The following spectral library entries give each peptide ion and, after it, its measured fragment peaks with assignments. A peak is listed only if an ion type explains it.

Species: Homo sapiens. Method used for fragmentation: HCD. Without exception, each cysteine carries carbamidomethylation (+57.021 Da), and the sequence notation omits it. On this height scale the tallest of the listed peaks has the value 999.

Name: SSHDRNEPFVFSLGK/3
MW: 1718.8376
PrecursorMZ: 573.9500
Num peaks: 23
110.072 735 H immonium
120.081 785 F immonium
129.102 999 y1-H2O
130.086 384 y1-NH3
147.113 460 y1
186.123 220 y2-H2O
204.134 467 y2
317.218 215 y3
344.197 87 int PFV
404.251 334 y4
413.674 198 b7++
462.202 269 b8++
515.933 233 y13+++
535.736 241 b9++
551.320 456 y5
585.272 173 b10++
650.386 305 y6
697.299 137 b6
773.389 233 y13++
798.352 169 a7
826.340 335 b7
894.510 297 y8
1070.464 180 b9
P(correct): 99%

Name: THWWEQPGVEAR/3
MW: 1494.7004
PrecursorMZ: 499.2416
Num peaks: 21
110.072 116 H immonium
155.082 136 int PG
158.093 95 y1-NH3
159.092 107 W immonium
175.120 342 y1
239.115 357 b2
246.157 518 y2
254.150 31 int PGV
283.140 63 int QPG
314.675 336 y6++
324.148 69 int HW
357.190 30 y3-H2O
369.699 62 y7-H2O++
375.200 231 y3
383.193 37 int PGVE
425.194 374 b3
474.272 152 y4
531.291 609 y5
628.344 999 y6
739.369 107 y7-NH3
740.320 92 b5
P(correct): 99%

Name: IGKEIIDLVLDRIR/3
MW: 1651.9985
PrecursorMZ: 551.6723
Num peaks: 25
143.117 58 a2
171.112 53 b2
175.118 218 y1
186.123 578 int GK
215.139 67 int EI-CO
222.655 205 y3++
243.132 83 int EI
315.167 73 int GKE
410.238 56 b4-H2O
428.248 198 b4
442.786 636 y7++
444.303 242 y3
494.968 201 y12+++
500.300 82 y8++
513.977 156 y13+++
542.301 64 y4-NH3
545.999 50 precursor-NH3+++
556.841 394 y9++
613.384 730 y10++
655.389 66 y5-NH3
668.899 205 y11-H2O++
677.904 999 y11++
741.953 200 y12++
754.454 63 y6-NH3
770.462 733 y13++
P(correct): 99%

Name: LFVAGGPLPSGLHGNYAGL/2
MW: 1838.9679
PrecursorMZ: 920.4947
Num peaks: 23
110.071 111 H immonium
120.081 383 F immonium
136.076 125 Y immonium
212.103 99 int GGP
228.135 35 int VAG
233.165 561 a2
261.160 999 b2
268.166 41 int GPL
325.188 58 int GGPL
360.230 246 b3
375.205 40 int FVAG
492.255 105 int PSGLH
731.351 105 y7
901.452 42 y9
988.484 51 y10
1067.523 52 y11-H2O
1085.539 779 y11
1295.678 285 y13
1352.695 172 y14
1409.728 295 y15
1480.761 163 y16
1481.759 195 y16 isotope
1579.803 36 y17
P(correct): 99%